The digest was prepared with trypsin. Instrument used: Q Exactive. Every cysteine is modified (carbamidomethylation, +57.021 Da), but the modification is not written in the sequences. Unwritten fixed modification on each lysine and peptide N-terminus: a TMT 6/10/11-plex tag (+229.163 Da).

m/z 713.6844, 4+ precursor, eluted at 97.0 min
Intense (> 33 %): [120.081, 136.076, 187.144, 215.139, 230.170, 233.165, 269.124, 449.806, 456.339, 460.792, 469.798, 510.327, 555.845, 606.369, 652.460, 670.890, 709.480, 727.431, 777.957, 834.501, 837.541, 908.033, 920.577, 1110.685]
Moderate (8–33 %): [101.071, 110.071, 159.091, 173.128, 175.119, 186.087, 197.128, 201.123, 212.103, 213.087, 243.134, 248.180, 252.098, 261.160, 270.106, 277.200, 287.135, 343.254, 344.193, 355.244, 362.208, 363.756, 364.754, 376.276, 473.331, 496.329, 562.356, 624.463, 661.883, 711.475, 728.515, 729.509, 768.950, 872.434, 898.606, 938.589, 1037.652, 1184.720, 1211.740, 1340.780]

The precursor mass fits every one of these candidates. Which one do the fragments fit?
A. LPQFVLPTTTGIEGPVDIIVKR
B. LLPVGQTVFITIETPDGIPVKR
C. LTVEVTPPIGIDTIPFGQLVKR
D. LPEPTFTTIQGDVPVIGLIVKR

Option: B; peptide: LLPVGQTVFITIETPDGIPVKR. Totals of matched b and y ions: 2 for A, 22 for B, 3 for C and 2 for D.

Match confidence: 0.99
Annotated peaks: 101.071 = Imm-Q | 120.081 = Imm-F | 173.128 = int. TV-CO | 175.119 = y1+ | 186.087 = int. GQ | 187.144 = int. IT-CO | 197.128 = int. PV | 201.123 = int. TV | 213.087 = int. PD | 215.139 = int. IT | 230.170 = tag ion | 233.165 = int. FI-CO | 243.134 = int. IE | 261.160 = int. FI | 269.124 = int. GQT-H2O | 287.135 = int. GQT | 343.254 = b1+ | 362.208 = int. FIT | 364.754 = y4++ | 449.806 = y6++ | 456.339 = b2+ | 555.845 = y8++ | 606.369 = y9++ | 624.463 = a4+ | 652.460 = b4+ | 661.883 = y10-H2O++ | 670.890 = y10++ | 709.480 = b5+ | 711.475 = y4-NH3+ | 727.431 = y11++ | 768.950 = y12-H2O++ | 777.957 = y12++ | 834.501 = y13++ | 837.541 = b6+ | 898.606 = y6+ | 908.033 = y14++ | 920.577 = b7-H2O+ | 938.589 = b7+ | 1037.652 = b8+ | 1110.685 = y8+ | 1184.720 = b9+ | 1211.740 = y9+ | 1340.780 = y10+